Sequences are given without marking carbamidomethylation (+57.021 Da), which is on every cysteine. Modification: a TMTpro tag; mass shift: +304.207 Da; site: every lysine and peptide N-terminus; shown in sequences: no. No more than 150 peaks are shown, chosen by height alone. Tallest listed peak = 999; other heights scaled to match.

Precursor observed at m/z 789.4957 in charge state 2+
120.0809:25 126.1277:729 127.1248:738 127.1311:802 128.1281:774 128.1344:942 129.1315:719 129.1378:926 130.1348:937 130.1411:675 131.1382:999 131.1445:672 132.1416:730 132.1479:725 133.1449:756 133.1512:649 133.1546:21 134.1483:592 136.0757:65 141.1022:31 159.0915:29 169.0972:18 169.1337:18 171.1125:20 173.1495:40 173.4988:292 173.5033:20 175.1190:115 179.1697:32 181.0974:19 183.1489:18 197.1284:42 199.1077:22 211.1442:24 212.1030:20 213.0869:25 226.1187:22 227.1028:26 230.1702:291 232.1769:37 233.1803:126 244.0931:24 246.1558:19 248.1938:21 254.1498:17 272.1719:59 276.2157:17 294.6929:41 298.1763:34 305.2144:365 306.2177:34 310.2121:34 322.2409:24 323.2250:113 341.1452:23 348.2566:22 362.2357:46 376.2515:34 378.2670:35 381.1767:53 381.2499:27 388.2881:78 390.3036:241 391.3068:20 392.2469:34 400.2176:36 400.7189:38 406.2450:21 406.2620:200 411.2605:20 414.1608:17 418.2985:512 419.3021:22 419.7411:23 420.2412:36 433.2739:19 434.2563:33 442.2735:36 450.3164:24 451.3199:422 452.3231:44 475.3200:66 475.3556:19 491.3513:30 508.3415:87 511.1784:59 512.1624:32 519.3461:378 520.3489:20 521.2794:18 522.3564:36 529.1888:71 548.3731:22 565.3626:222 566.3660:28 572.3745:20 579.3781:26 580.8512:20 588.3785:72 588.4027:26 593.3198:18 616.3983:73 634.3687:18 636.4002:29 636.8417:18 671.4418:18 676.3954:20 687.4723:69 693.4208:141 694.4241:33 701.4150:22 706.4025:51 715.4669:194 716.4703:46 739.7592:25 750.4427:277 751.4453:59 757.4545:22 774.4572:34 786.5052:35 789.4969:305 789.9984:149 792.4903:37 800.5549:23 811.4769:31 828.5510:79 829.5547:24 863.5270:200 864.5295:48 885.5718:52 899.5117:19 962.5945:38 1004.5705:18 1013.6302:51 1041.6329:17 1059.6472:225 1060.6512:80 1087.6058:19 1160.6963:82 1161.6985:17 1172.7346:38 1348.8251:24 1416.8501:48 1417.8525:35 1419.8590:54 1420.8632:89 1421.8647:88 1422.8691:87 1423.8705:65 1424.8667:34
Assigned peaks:
reporter 126.1277
reporter 127.1248
reporter 127.1311
reporter 128.1281
reporter 128.1344
reporter 129.1315
reporter 129.1378
reporter 130.1348
reporter 130.1411
reporter 131.1382
reporter 131.1445
reporter 132.1416
reporter 132.1479
reporter 133.1449
reporter 133.1512
reporter 133.1546
reporter 134.1483
internal-PV-CO 169.1337
internal-IG 171.1125
internal-TP-H2O 181.0974
internal-PV 197.1284
internal-TP 199.1077
internal-TPV 298.1763
tag ion 305.2144
tag ion M+1 306.2177
internal-PVI 310.2121
a1 390.3036
a1 M+1 391.3068
internal-TPVI 411.2605
b1 418.2985
b1 M+1 419.3021
y1 451.3199
y1 M+1 452.3231
a2 491.3513
y2 508.3415
b2 519.3461
b2 M+1 520.3489
y3 565.3626
y3 M+1 566.3660
y9(2+) 580.8512
a3 588.4027
b3 616.3983
y4-NH3 676.3954
a4 687.4723
y4 693.4208
y4 M+1 694.4241
b4 715.4669
b4 M+1 716.4703
y5 750.4427
y5 M+1 751.4453
parent(2+) 789.4969
parent(2+) M+1 789.9984
a5 800.5549
b5 828.5510
b5 M+1 829.5547
y6 863.5270
y6 M+1 864.5295
b6 885.5718
y7 962.5945
b7 1013.6302
y8 1059.6472
y8 M+1 1060.6512
y9 1160.6963
y9 M+1 1161.6985
Call: ITPVIGQGGK (near certain)
Mods: only the fixed ones; Formula: C59[13C]14H126N14[15N]4O19; Calculated monoisotopic mass: 1576.9798 Da; Mass error: -1.9 ppm; Bonds covered: 9 of 9; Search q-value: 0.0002; Source protein: Phosphodiesterase (Pde8b, A0A8I5ZTX5); Protein's organism: Rattus norvegicus

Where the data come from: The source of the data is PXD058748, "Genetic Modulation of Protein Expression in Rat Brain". Sample organism: Rattus norvegicus. Experimental condition: material: whole brain. The sample was digested using trypsin. Instrument: Orbitrap Fusion (fragmentation by HCD).